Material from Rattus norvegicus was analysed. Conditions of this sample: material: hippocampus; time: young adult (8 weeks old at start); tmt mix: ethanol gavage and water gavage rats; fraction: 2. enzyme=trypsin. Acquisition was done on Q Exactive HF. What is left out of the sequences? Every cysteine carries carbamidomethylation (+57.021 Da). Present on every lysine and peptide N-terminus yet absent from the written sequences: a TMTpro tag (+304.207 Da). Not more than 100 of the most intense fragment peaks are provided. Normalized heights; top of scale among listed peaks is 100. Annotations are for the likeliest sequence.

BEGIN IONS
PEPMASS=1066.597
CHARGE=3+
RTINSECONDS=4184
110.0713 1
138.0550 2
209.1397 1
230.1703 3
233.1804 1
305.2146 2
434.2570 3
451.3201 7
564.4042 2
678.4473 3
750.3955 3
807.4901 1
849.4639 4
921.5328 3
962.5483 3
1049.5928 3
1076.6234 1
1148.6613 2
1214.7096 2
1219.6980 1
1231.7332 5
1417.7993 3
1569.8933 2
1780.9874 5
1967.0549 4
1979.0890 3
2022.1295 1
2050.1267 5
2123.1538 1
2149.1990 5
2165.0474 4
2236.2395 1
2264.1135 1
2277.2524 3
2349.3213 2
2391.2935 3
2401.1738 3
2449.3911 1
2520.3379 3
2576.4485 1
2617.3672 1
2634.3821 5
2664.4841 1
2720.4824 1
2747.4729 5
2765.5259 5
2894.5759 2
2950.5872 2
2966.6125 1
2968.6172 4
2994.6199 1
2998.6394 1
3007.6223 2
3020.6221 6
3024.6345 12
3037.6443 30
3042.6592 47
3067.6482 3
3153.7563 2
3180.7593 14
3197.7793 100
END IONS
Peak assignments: 3197.7793 = precursor, 451.3201 = y1, 1231.7332 = b8, 2634.3821 = b22, 1780.9874 = b14, 2747.4729 = b23, 2149.1990 = b18, 2050.1267 = b17, 849.4639 = b5, 1967.0549 = y16, 2520.3379 = b21, 434.2570 = b1, 678.4473 = y3, 2277.2524 = b19, 750.3955 = b4, 921.5328 = y5, 1417.7993 = y10, 1979.0890 = b16, 1049.5928 = y6, 962.5483 = b6, 2391.2935 = b20, 564.4042 = y2, 305.2146 = intact tag, 1214.7096 = b8-NH3, 2349.3213 = y19, 1148.6613 = y7, 1569.8933 = b12, 807.4901 = y4, 1219.6980 = y8, 2123.1538 = y17, 2236.2395 = y18, 2022.1295 = a17, 2576.4485 = y21, 2617.3672 = b22-NH3
Putative peptide: ETSQVILRPGPSPNPTAVQNENLK - 0.99
Formula: C127[13C]14H235N35[15N]4O44
Calculated monoisotopic mass: 3196.7701 Da
Share of listed intensity explained: 56%
Cleavages seen: 17 of 23
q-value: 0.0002
Protein match: Kinase D-interacting substrate of 220 kDa (Kidins220, Q9EQG6)
Residues: 1699-1722
Residues whose order the peaks leave open: T2-S3, P9-S12, P13-N14, P15-T16